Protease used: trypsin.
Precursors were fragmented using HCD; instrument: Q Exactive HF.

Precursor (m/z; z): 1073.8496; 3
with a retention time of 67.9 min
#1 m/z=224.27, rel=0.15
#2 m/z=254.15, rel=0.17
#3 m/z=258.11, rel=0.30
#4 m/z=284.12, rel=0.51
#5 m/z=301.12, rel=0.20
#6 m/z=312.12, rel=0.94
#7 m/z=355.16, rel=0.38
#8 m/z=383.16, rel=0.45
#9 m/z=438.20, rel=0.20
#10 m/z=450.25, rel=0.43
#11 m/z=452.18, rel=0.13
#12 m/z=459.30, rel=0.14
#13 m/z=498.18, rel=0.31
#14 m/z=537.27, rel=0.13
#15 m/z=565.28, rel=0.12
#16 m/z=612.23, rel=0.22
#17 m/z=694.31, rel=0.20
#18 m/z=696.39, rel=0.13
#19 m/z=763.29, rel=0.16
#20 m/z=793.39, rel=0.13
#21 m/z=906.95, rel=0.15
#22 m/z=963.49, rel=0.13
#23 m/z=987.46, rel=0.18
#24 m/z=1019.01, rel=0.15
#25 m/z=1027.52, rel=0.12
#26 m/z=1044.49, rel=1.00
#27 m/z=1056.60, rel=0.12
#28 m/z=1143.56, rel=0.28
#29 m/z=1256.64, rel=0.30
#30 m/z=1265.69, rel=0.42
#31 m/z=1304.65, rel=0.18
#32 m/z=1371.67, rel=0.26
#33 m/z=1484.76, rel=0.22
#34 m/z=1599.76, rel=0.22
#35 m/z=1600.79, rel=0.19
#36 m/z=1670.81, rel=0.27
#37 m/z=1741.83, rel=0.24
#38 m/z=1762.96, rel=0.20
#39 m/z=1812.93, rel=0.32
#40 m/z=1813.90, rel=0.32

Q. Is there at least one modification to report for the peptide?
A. Yes, namely cyclisation to pyroglutamate on the N-terminus.

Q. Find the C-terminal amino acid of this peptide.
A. That is arginine (R).

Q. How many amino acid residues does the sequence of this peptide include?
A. Residue count: 32.

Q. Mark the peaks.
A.
y10: 1044.49
b3: 312.12
a3: 284.12
b4: 383.16
y4: 450.25
a4: 355.16
b5: 498.18
internal AAD: 258.11
y12: 1256.64
y11: 1143.56
y16: 1670.81
y13: 1371.67
y17: 1741.83
y15: 1599.76
y14: 1484.76
b6: 612.23
internal ADN: 301.12
y6: 694.31
y9: 987.46
y26^2: 1304.65
b8-NH3: 763.29
y18^2: 906.95
y20-NH3^2: 1019.01
y19^2: 963.49
y7: 793.39
y20^2: 1027.52

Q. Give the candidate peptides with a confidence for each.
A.
1. [Gln->pyro-Glu]-QEAADNPADATVQIAAADLDLVGGHVEDAFGR, probability 99%

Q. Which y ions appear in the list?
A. y4, y6, y7, y9, y10, y11, y12, y13, y14, y15, y16, y17, y18, y19, y20 and y26.

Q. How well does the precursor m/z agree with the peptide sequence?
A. The calculated m/z comes out at 1073.8445, for an error of +4.8 ppm.

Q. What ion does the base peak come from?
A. m/z 1044.49 corresponds to y10, i.e. the last 10 residues (GGHVEDAFGR), charge 1+.

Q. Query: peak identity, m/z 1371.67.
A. The m/z 1371.67 peak is y13, meaning the last 13 residues (DLVGGHVEDAFGR), charge 1+.